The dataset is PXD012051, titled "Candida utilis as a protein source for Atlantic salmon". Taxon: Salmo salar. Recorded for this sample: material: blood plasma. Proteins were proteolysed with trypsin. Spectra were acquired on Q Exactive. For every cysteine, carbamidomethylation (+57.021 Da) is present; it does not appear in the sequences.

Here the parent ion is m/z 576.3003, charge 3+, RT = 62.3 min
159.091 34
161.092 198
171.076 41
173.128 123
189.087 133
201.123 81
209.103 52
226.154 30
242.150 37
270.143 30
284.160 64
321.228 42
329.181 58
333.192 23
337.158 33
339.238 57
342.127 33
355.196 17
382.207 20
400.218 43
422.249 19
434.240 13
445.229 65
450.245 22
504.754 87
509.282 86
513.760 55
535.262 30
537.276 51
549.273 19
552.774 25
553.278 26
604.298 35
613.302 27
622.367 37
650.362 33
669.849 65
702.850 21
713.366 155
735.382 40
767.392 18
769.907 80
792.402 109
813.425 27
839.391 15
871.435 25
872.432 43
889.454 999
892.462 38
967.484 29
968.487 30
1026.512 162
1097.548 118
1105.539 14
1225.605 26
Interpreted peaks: 889.454 -> y8, 161.092 -> a2, 1026.512 -> y9, 713.366 -> y13++, 189.087 -> b2, 173.128 -> int SL-CO, 1097.548 -> y10, 792.402 -> y7, 504.754 -> y9-H2O++, 201.123 -> int SL, 769.907 -> y14++, 445.229 -> y8++, 669.849 -> y12++, 284.160 -> b3-H2O, 329.181 -> int SLQ, 513.760 -> y9++, 209.103 -> int AH, 400.218 -> int SLQA, 872.432 -> y8-NH3, 171.076 -> b2-H2O, 735.382 -> y6, 242.150 -> int LQ, 604.298 -> y11-H2O++, 337.158 -> int QAH, 535.262 -> y4, 613.302 -> y11++, 813.425 -> y15++, 1225.605 -> y11, 450.245 -> int LQAH, 549.273 -> y10++, 355.196 -> int PGSL
Proposed sequence: TSLSLQAHPGSLCSLR [confident, 99%]
Molecular formula: C72H123N23O24S | Monoisotopic mass: 1725.8832 Da | Precursor error: -2.4 ppm | Intensity explained: 80% | Bonds covered: 11 of 15 | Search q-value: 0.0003